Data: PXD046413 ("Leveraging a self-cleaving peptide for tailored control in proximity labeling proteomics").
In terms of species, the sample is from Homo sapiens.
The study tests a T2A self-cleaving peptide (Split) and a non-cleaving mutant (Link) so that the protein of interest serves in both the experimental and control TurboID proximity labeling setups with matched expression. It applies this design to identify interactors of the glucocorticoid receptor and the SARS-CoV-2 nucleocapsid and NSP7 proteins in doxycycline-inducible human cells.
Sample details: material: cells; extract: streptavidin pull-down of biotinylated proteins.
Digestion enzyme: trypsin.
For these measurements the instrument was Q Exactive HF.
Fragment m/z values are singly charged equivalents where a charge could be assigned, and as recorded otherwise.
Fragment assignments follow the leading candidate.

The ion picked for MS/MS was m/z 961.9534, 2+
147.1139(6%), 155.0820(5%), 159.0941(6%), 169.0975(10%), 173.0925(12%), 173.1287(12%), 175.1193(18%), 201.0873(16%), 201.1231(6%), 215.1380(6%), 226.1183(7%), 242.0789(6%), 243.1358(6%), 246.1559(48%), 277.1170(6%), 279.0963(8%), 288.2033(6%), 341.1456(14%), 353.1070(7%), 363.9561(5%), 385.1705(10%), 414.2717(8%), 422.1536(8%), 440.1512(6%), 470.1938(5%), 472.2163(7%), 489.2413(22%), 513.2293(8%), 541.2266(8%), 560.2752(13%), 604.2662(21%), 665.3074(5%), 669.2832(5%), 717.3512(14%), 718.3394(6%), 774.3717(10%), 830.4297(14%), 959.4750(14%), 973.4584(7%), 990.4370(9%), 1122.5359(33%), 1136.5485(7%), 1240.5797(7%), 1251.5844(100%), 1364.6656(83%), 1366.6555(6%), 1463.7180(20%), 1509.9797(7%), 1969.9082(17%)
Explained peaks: no assignments
Peptide candidates: unknown
Measured neutral mass: 1921.892 Da